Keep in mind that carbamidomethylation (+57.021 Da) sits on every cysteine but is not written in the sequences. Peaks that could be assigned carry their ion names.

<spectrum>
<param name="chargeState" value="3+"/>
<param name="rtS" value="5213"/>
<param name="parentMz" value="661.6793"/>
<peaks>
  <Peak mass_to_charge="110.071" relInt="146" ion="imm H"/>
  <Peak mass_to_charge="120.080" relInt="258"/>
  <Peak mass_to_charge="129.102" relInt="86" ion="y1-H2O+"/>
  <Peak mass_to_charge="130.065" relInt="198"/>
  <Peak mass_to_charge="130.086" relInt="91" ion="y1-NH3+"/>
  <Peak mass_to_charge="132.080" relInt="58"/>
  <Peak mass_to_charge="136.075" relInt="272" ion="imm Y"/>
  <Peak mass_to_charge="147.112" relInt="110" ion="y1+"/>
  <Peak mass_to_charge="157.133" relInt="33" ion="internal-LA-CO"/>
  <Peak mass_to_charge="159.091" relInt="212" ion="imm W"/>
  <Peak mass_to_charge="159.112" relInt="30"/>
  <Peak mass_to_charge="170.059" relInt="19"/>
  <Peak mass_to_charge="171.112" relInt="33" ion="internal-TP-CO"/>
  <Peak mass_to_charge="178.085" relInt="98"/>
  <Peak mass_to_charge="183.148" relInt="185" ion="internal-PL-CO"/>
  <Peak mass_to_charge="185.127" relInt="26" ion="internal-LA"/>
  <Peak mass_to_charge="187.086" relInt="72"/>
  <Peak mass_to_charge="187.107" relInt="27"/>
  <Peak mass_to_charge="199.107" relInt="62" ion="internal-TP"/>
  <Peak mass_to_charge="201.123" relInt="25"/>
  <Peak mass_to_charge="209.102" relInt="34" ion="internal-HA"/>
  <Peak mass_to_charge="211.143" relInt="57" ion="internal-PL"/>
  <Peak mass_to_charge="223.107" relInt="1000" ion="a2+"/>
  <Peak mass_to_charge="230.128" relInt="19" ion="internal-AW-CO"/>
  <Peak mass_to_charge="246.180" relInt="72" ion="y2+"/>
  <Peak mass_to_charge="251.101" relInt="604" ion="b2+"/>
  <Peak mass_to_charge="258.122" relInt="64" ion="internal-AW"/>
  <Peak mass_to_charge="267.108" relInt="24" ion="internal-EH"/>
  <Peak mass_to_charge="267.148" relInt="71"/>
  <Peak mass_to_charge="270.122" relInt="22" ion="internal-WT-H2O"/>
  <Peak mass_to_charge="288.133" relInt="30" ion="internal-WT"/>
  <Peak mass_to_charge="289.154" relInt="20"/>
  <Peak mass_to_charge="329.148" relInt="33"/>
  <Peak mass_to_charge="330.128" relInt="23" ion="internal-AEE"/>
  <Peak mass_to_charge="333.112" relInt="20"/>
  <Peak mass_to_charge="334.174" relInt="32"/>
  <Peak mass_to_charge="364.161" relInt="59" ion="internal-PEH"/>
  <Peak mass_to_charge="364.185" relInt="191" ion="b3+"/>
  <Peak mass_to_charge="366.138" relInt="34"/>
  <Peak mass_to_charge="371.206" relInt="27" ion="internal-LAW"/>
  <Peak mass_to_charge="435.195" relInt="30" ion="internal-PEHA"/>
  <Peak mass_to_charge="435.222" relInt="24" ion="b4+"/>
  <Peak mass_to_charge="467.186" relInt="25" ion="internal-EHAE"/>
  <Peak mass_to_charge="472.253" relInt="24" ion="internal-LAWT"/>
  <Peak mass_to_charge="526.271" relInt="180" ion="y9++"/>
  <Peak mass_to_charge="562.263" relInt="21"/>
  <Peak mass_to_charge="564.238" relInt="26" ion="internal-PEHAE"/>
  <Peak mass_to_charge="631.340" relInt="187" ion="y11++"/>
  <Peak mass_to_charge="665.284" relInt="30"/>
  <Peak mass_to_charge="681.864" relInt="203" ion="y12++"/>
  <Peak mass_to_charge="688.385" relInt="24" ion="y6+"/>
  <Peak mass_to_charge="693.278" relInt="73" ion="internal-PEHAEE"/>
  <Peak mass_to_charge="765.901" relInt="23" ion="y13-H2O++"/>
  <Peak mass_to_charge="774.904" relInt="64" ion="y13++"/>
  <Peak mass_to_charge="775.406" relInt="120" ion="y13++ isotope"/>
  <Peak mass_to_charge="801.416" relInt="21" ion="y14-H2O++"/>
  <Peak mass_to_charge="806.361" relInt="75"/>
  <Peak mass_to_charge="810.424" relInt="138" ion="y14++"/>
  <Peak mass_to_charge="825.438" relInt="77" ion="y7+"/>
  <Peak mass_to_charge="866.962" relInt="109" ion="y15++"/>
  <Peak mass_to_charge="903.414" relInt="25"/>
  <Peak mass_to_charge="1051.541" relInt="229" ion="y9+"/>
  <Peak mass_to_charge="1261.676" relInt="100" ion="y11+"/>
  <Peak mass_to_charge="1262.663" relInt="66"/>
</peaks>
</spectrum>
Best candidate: SYLAWTPLPEHAEEIVK (confidence 0.99)
PTMs: none
Chemical formula: C93H139N21O27
Explained intensity: 81%
Bonds covered: 10 of 16
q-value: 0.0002
Source protein: Fibronectin type III domain containing protein (Bm4801, A0A4E9F3V9)
Location: 603-619
Protein's organism: Brugia malayi
Residues the ladder does not order: S1-Y2, P7-L8, P9-E10, A12-I15

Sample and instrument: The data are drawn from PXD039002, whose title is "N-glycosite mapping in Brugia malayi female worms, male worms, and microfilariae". This one is from Brugia malayi. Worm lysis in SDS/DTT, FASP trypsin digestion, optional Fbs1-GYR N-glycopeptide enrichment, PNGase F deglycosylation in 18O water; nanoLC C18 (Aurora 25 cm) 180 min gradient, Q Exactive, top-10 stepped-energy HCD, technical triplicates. Experimental condition: material: whole worms; time: adult female; treatment: PNGase F deglycosylation in 18O water; extract: total tryptic peptides (no enrichment). The protein sample was treated with trypsin for digestion. For these measurements the instrument was Q Exactive and fragmentation was done by HCD.